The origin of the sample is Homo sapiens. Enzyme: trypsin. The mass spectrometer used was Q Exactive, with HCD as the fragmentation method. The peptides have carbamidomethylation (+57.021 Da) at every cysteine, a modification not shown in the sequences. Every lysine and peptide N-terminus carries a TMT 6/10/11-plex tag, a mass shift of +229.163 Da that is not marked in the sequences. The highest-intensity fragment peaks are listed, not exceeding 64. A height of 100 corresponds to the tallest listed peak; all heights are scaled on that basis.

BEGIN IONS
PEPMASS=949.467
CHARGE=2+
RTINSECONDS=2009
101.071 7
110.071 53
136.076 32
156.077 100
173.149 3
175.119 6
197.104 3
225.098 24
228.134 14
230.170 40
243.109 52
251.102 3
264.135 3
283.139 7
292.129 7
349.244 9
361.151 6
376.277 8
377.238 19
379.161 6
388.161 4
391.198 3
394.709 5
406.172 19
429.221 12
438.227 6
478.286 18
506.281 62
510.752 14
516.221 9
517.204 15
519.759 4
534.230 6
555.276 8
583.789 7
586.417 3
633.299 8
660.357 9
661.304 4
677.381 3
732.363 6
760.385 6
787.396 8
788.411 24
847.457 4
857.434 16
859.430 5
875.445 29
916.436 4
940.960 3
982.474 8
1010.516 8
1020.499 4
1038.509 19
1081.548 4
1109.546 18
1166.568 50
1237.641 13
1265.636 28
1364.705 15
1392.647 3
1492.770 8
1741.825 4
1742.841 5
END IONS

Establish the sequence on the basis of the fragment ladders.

The 2+ precursor at m/z 949.467 corresponds to a neutral mass of 1896.919 Da.

In the y series, reading runs from the C-terminus and begins at water plus a proton (19.018):
y1 156.077: +137.059 = H
y2 243.109: +87.032 = S
y3 406.172: +163.063 = Y
y4 534.230: +128.058 = Q
y5 633.299: +99.069 = V
y6 732.363: +99.064 = V
y? 1392.647: +660.284 = a gap (residues unknown)
Remaining mass between the last y ion and MH+: 505.28 = possibly E + F, after taking off the terminal +229.16 (order not shown)

b-ion series, N-terminus onward, starting at 1.007 (a proton):
b1 377.238: +376.231 = F with the terminal +229.16
b2 506.281: +129.043 = E
b4 660.357: +154.076 = possibly G + P (order not shown)
b5 788.411: +128.054 = Q
b6 875.445: +87.034 = S
b7 1038.509: +163.064 = Y
b8 1109.546: +71.037 = A
b9 1166.568: +57.022 = G
b10 1265.636: +99.068 = V
b11 1364.705: +99.069 = V
b12 1492.770: +128.065 = Q
From the last b ion to the whole peptide (MH+, less water): 387.15 = a gap (residues unknown)

Sequence with mass gaps: FE[gap 154.076]QSYAGVVQYSH.

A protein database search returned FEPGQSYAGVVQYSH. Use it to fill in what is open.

The gap of 154.076 is PG, calculated 154.074.
Whole peptide: calculated 1896.921 Da, measured 1896.919.

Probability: 0.99
Ions assigned: Q immonium (101.07); H immonium (110.07); Y immonium (136.08); y1 (156.08); y2-H2O (225.10); internal VQ (228.13); whole tag (230.17); y2 (243.11); internal SY (251.10); internal QY-CO (264.14); internal PGQ (283.14); internal QY (292.13); a1 (349.24); internal QSY-H2O (361.15); b1 (377.24); internal QSY (379.16); y3-H2O (388.16); internal VQY (391.20); y3 (406.17); a2 (478.29); b2 (506.28); y4-H2O (516.22); y4-NH3 (517.20); y4 (534.23); y5 (633.30); b4 (660.36); y6 (732.36); b5 (788.41); b6-H2O (857.43); b6 (875.45); parent-NH3++ (940.96); a7 (1010.52); b7-H2O (1020.50); b7 (1038.51); a8 (1081.55); b8 (1109.55); b9 (1166.57); a10 (1237.64); b10 (1265.64); b11 (1364.71); y13 (1392.65); b12 (1492.77)